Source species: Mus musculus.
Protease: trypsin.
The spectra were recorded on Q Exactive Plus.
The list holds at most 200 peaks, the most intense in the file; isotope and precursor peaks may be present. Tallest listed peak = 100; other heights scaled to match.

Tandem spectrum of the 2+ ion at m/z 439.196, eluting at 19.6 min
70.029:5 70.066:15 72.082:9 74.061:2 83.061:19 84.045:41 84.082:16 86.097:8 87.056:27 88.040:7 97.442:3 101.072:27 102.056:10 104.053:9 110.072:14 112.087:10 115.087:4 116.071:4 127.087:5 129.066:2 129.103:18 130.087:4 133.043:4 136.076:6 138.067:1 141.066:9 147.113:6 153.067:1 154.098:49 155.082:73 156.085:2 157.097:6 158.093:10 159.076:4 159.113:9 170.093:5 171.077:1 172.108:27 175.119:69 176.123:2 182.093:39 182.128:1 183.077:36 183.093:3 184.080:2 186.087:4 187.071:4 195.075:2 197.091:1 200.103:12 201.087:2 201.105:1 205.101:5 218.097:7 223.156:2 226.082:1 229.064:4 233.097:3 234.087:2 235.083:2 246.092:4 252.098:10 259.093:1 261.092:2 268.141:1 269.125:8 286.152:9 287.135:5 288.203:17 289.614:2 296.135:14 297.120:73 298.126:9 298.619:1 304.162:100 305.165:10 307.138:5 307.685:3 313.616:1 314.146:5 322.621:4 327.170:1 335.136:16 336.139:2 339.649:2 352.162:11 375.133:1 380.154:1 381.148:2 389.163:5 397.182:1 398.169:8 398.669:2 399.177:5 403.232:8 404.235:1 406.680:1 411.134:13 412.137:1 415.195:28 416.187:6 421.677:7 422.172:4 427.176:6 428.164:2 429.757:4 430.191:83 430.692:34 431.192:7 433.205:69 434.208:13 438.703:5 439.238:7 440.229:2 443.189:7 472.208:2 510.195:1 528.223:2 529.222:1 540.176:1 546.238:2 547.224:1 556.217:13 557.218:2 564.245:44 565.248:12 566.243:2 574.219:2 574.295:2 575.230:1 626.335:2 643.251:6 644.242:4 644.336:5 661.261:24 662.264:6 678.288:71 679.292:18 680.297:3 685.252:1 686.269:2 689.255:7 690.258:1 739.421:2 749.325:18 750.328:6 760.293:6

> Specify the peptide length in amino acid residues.
The peptide is 7 residues long.

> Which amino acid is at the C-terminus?
R, that is, arginine.

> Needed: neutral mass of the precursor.
876.377 Da, found by subtracting 1.00728 from the m/z and multiplying the difference by 2.

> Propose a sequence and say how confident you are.
- QANMEER - 99%

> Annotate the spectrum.
y1 +R = 175.119, y2 +E = 304.162, y3 +E = 433.205, y4 +M = 564.245, y5 +N = 678.288, y5²⁺ = 339.649, y6 +A = 749.325, b2 +QA = 200.103, b3 +N = 314.146, y1-NH3 = 158.093, y2-NH3 = 287.135, y3-H2O = 415.195, y4-H2O = 546.238, y4-NH3 = 547.224, y5-NH3 = 661.261, b2-H2O = 182.093, b2-NH3 = 183.077, b3-H2O = 296.135, b3-NH3 = 297.120, b4-H2O = 427.176, b4-NH3 = 428.164, b5-H2O = 556.217, a1 = 101.072, a2 = 172.108, a3 = 286.152, parent-H2O²⁺ = 430.191, internal AN = 186.087, internal NM-CO = 218.097, internal ME-CO = 233.097, internal NM = 246.092, internal EE = 259.093, internal ME = 261.092, internal NME = 375.133, imm(E-H2O) = 84.045, imm(N) = 87.056, imm(E) = 102.056, imm(M) = 104.053, imm(R-NH3) = 112.087, y1 iso1 = 176.123, b2-NH3 iso1 = 184.080, b2 iso1 = 201.105, b3-NH3 iso1 = 298.126, y2 iso1 = 305.165, parent-H2O²⁺ iso1 = 430.692, parent-H2O²⁺ iso2 = 431.192, y3 iso1 = 434.208, b5-H2O iso1 = 557.218, y4 iso1 = 565.248, y5-NH3 iso1 = 662.264, y5 iso1 = 679.292, y5 iso2 = 680.297, y6 iso1 = 750.328

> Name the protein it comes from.
Gelsolin (Gsn, P13020), residues 347 to 353.

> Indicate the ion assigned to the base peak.
mz=304.162; ion=y2; description=the last 2 residues (ER), charge 1+

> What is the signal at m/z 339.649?
m/z 339.649 is identified as y5²⁺, representing the last 5 residues (NMEER), charge 2+.

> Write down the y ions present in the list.
y1, y2, y3, y4, y5 and y6.